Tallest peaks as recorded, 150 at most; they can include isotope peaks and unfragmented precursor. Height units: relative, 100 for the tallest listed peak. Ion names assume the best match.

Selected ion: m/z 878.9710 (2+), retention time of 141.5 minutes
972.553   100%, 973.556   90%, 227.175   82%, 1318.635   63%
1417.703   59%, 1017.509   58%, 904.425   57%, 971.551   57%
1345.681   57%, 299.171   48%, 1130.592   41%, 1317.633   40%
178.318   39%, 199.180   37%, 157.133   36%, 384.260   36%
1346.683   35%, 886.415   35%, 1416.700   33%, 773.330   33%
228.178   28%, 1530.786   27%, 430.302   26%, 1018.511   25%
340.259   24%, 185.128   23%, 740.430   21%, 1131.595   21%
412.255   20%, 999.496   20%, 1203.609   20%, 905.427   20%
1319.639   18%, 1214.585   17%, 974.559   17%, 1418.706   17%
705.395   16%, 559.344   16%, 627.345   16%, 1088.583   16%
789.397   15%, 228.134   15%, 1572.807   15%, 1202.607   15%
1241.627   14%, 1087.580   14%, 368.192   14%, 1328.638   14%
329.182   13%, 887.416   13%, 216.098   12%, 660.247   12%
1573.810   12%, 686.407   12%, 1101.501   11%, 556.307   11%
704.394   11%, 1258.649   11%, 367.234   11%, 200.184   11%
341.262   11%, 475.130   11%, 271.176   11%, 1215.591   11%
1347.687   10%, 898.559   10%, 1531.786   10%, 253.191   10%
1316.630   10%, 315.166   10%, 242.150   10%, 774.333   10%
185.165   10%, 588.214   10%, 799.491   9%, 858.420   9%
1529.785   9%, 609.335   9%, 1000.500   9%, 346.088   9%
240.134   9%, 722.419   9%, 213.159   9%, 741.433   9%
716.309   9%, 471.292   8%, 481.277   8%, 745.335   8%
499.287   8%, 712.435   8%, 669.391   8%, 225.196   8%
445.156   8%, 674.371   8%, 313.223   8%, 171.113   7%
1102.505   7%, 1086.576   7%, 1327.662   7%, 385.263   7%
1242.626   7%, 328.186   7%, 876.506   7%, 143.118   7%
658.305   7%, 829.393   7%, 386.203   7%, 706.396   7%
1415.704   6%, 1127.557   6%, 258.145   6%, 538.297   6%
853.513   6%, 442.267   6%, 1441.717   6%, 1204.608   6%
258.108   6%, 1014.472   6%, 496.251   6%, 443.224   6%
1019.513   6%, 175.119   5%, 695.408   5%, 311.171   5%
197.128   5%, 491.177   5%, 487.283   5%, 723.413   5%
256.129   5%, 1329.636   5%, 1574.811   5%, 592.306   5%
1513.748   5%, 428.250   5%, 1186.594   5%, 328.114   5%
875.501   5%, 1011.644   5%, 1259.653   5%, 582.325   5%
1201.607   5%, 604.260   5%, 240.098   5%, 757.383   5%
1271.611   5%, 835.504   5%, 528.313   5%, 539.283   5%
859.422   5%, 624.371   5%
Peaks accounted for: a2 (157.133) | b2 (185.128) | y2-H2O (227.175) | int(LGG) (228.134) | y2-H2O 13C (228.178) | int(GLS-H2O) (240.134) | b3 (242.150) | int(GLS) (258.145) | a4 (271.176) | b4 (299.171) | int(LSQ-H2O) (311.171) | int(EKG) (315.166) | int(LSQ) (329.182) | int(DDD) (346.088) | a5 (384.260) | a5 13C (385.263) | int(GLSQ) (386.203) | b5 (412.255) | int(EKGL) (428.250) | y4 (430.302) | int(LSQL) (442.267) | a6 (471.292) | int(DDDE) (475.130) | b6-H2O (481.277) | b6 (499.287) | y5 (559.344) | b7-H2O (609.335) | b7 (627.345) | y6 (674.371) | a8 (712.435) | b8-H2O (722.419) | b8 (740.430) | b8 13C (741.433) | y7 (789.397) | b9-H2O (835.504) | b9 (853.513) | y8-H2O (886.415) | y8-H2O 13C (887.416) | y8 (904.425) | y8 13C (905.427) | y9-H2O (999.496) | y9-H2O 13C (1000.500) | y9 (1017.509) | y9 13C (1018.511) | y9 13C2 (1019.513) | y10 (1130.592) | y10 13C (1131.595) | y11-NH3 (1241.627) | y11-NH3 13C (1242.626) | y11 (1258.649) | y11 13C (1259.653) | y12 (1345.681) | y12 13C (1346.683) | y12 13C2 (1347.687) | y15 (1572.807) | y15 13C (1573.810) | y15 13C2 (1574.811)
Match: ALGGLSQLIDDDEKGLI
Confidence: confident
Next best: none in contention
Modifications: none
Molecular formula: C76H129N19O28
Calculated monoisotopic mass: 1755.9254 Da
Explained intensity: 45%
Cleavages seen: 12 of 16
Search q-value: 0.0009

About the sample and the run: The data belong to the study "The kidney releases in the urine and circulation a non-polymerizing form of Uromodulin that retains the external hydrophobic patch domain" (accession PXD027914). Recorded for this sample: organism: Homo sapiens; method: Orbitrap Fusion Lumos, trypsin digest, EThcD. Peptides were generated by digestion with trypsin. Fragment ions were generated by HCD.